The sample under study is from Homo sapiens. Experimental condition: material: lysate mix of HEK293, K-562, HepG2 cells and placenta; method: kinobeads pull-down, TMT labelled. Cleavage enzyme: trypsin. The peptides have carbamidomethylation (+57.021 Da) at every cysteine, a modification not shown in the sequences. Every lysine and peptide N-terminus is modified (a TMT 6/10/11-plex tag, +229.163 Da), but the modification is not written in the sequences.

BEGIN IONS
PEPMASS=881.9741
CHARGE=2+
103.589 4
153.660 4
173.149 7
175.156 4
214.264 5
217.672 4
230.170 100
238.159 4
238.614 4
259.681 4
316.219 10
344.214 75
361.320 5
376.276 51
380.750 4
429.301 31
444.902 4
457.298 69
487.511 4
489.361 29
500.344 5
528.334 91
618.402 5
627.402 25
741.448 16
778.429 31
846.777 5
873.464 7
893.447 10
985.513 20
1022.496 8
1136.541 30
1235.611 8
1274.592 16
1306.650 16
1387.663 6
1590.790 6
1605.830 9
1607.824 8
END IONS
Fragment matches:
* 376.28 = y1 +K
* 489.36 = y2 +L
* 618.40 = y3 +E
* 778.43 = y4 +C
* 893.45 = y5 +D
* 1022.50 = y6 +E
* 1136.54 = y7 +N
* 1235.61 = y8 +V
* 1306.65 = y9 +A
* 344.21 = b1 +N
* 457.30 = b2 +L
* 528.33 = b3 +A
* 627.40 = b4 +V
* 741.45 = b5 +N
* 985.51 = b7 +ED
* 1274.59 = b9 +CE
* 1387.66 = b10 +L
* 316.22 = a1
* 429.30 = a2
* 500.34 = a3
* 873.46 = precursor-17^2+
* 230.17 = whole tag
Shortlist:
1. NLAVNEDCELK (prob. 0.99)
Molecular formula: C69[13C]8H129N17[15N]2O25S
Theoretical neutral mass: 1761.9337 Da
Precursor error: -0.0 ppm
Precursor neutral mass: 1761.934 Da